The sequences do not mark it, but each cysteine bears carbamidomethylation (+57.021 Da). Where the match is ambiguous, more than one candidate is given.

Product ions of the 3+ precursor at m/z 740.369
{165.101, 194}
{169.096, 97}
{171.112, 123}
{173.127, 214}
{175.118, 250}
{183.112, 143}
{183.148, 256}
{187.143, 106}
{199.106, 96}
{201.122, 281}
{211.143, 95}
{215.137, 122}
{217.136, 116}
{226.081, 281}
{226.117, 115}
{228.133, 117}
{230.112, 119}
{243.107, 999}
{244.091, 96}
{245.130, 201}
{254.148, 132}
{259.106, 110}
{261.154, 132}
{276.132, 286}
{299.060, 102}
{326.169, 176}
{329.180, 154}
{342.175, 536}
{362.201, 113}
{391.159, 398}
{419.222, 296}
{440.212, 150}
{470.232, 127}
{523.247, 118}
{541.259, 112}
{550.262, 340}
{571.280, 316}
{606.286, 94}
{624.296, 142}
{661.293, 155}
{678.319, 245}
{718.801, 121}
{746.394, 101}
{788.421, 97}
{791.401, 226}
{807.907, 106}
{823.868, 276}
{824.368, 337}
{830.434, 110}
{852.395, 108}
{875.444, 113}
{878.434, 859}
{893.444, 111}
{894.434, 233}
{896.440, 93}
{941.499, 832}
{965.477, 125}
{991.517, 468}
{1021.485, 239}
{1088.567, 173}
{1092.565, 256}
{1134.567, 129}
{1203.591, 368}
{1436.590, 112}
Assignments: y2 +NK at 261.154, y3 +T at 362.201, y4 +G at 419.222, y5 +M at 550.262, y6 +Q at 678.319, y7 +L at 791.401, y8 +S at 878.434, y9 +I at 991.517, y10 +T at 1092.565, b2 +NQ at 243.107, b3 +V at 342.175, b4 +Q at 470.232, b5 +T at 571.280, y6-17 at 661.293, b2-17 at 226.081, IS-28 internal at 173.127, IS-18 internal at 183.112, TI-28 internal at 187.143, IS internal at 201.122, TI internal at 215.137, QV internal at 228.133, QT internal at 230.112, VQT internal at 329.180
Candidate: NQVQTP[Oxidation]LDNTTISLQMGTNK, 0.99
Modifications: oxidation on P6 | Elemental formula: C91H155N27O35S | Calculated mass: 2218.0900 Da | Share of listed intensity explained: 48% | Organism: Sparus aurata | Neutral mass: 2218.085 Da | Order taken from the database: N1-Q2, P6-T10, N19-K20

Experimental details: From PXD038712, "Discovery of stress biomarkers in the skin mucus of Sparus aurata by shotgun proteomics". Species of origin: Sparus aurata. Recorded for this sample: material: skin mucus; treatment: repeated net-handling. The protease used was trypsin. Instrument used: Q Exactive.